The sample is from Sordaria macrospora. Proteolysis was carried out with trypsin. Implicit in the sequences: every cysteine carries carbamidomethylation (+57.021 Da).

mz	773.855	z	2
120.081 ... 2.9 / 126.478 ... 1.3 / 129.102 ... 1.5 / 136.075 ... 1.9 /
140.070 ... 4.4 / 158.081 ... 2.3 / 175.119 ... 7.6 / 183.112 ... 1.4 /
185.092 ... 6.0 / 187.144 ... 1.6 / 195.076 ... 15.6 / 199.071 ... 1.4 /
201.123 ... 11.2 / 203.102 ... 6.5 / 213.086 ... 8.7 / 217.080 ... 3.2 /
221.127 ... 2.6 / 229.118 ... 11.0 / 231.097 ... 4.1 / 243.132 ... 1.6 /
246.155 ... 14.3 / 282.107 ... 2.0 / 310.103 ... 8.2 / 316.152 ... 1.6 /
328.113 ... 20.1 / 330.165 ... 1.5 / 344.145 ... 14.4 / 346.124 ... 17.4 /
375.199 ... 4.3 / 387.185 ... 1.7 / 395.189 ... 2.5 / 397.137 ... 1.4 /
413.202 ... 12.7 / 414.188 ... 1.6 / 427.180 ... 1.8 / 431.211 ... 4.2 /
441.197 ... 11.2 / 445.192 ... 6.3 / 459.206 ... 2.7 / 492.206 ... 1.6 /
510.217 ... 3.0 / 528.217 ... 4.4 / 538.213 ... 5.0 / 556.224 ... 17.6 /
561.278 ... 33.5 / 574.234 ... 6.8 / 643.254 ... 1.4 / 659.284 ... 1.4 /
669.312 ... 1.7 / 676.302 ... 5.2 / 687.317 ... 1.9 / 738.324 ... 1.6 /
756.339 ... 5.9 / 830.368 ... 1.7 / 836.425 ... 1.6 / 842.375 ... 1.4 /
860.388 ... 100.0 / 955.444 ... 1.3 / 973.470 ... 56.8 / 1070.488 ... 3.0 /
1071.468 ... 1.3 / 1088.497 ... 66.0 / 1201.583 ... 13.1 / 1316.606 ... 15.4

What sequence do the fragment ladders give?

Precursor: m/z 773.855; charge: 2+; neutral mass: 1545.695 Da.

y series, read from the C-terminus, beginning at water plus a proton (19.018):
y1 175.119: +156.101 = R
y2 246.155: +71.036 = A
y3 375.199: +129.044 = E
y4 561.278: +186.079 = W
y5 676.302: +115.024 = D
y7 860.388: +184.086 = a gap consistent with P + S
y8 973.470: +113.082 = L/I
y9 1088.497: +115.027 = D
y10 1201.583: +113.086 = L/I
y11 1316.606: +115.023 = D
From: last y ion; to: whole peptide (MH+); difference: 230.10 = a gap consistent with E + T, or M + V

Take a proton (1.007) as the start and read the b series from the N-terminus:
b2 231.097: +230.090 = a gap consistent with E + T, or M + V
b3 346.124: +115.027 = D
b4 459.206: +113.082 = L/I
b5 574.234: +115.028 = D
b6 687.317: +113.083 = L/I

What the steps support is (230.090 Da)DLDL(184.086 Da)DWEAR; they leave the rest open. Leu and Ile weigh the same, so both are written L.

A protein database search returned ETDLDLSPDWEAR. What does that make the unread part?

The gap of 230.090 is ET, calculated 230.090.
The gap of 184.086 is SP, calculated 184.085.
Calculated mass 1545.695 Da; observed 1545.695 Da.

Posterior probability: 99%
Labelled peaks: 860.388 y7+ | 1088.497 y9+ | 973.470 y8+ | 561.278 y4+ | 328.113 b3-H2O+ | 556.224 b5-H2O+ | 346.124 b3+ | 1316.606 y11+ | 344.145 int. DLD | 246.155 y2+ | 1201.583 y10+ | 413.202 int. DLSP | 441.197 b4-H2O+ | 201.123 int. LS | 229.118 int. DL | 213.086 b2-H2O+ | 175.119 y1+ | 574.234 b5+ | 203.102 a2+ | 445.192 int. TDLD | 185.092 int. SP | 756.339 b7-H2O+ | 676.302 y5+ | 375.199 y3+ | 431.211 a4+ | 231.097 b2+ | 217.080 int. TD | 1070.488 y9-H2O+ | 459.206 b4+ | 687.317 b6+ | 387.185 y6++ | 669.312 b6-H2O+ | 316.152 int. DLS | 330.165 int. TDL | 199.071 int. TD-H2O | 183.112 int. LS-H2O | 842.375 y7-H2O+ | 1071.468 y9-NH3+